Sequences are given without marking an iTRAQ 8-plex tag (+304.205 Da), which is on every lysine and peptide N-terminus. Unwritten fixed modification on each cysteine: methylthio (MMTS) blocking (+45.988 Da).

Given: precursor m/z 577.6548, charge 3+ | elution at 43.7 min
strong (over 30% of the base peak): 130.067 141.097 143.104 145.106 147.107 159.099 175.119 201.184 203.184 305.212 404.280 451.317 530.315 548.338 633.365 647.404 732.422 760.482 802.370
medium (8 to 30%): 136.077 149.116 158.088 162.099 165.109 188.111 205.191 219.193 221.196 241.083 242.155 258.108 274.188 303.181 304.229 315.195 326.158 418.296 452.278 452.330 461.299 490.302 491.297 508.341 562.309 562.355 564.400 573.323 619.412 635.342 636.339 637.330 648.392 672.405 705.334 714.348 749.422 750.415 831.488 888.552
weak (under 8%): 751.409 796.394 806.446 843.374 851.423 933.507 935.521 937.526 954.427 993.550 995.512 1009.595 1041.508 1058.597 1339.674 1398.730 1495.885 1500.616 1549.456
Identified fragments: 305.212 (cleaved tag), 404.280 (b(1)), 451.317 (y(1)), 461.299 (b(2)), 508.341 (y(2)), 530.315 (b(3)-H2O), 548.338 (b(3)), 647.404 (b(4)), 714.348 (y(4)), 760.482 (b(5)), 888.552 (b(6)), 954.427 (y(6)-NH3)
Top candidate: VGSVLQEGCGK
Confidence in the match: 0.90
Runners-up: none close
Modifications: only the fixed ones | Formula: C59[13C]14H127N19[15N]2O22S2 | Monoisotopic mass: 1729.9316 Da | Precursor mass error: +6.3 ppm | Share of listed intensity explained: 28% | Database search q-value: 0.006 | Source protein: Succinate dehydrogenase [ubiquinone] flavoprotein subunit, mitochondrial (SDHA, P31040) | Organism: Homo sapiens | Precursor neutral mass: 1729.943 Da | Order not shown by the fragments: G8-C9

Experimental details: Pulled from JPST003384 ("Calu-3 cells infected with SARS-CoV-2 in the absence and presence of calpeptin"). Sample species: Homo sapiens. Experimental condition: strain: Calu-3; material: cells. Proteolysis: trypsin. What were the spectra measured on? TripleTOF 5600.